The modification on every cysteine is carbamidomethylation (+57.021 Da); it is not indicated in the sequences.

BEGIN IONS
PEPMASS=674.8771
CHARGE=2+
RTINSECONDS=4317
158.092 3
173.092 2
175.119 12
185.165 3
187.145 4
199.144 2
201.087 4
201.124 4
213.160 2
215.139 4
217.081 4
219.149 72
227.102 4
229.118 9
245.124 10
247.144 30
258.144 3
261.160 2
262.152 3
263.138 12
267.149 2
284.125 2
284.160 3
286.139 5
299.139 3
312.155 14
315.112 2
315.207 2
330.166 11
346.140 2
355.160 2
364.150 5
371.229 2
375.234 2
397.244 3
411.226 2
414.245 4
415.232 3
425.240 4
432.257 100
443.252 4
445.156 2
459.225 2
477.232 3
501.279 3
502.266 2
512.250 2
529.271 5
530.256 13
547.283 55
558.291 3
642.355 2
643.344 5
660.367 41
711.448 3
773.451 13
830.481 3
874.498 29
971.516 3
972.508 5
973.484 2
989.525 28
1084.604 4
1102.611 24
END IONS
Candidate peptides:
- FVIDTLIN[Deamidated]GLSR: 99%
Modified residues: deamidation on N8
Molecular formula: C61H101N15O19
Error: -0.1 ppm
Intensity explained: 87%
Residues the ladder does not order: F1-V2
Fragment assignments:
- 158.09: y1-NH3+
- 175.12: y1+
- 185.17: int(VI-CO)
- 187.15: int(TL-CO)
- 201.12: int(LS)
- 213.16: int(VI)
- 215.14: int(TL)
- 217.08: int(DT)
- 219.15: a2+
- 229.12: int(ID)
- 245.12: y2-NH3+
- 247.14: b2+
- 258.14: int(GLS)
- 262.15: y2+
- 286.14: int(IN[Deamidated]G)
- 312.16: int(IDT-H2O)
- 330.17: int(IDT)
- 375.23: y3+
- 414.25: y4-H2O+
- 415.23: y4-NH3+
- 432.26: y4+
- 443.25: int(IDTL)
- 529.27: y5-H2O+
- 530.26: y5-NH3+
- 547.28: y5+
- 558.29: b5-H2O+
- 642.36: y6-H2O+
- 643.34: y6-NH3+
- 660.37: y6+
- 773.45: y7+
- 874.50: y8+
- 971.52: y9-H2O+
- 972.51: y9-NH3+
- 989.53: y9+
- 1084.60: y10-H2O+
- 1102.61: y10+

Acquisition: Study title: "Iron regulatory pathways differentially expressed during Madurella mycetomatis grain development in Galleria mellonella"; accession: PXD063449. Sample: Madurella mycetomatis. Conditions of this sample: strain: MM55; material: mycelia; treatment: iron limitation; time: 7 days; medium: iron-deplete yeast nitrogen base with glucose and glutamine, pH 6.5; extract: SDS lysate, FASP tryptic digest. Enzyme: trypsin. Mass spectrometer: Q Exactive. Fragmentation method: HCD.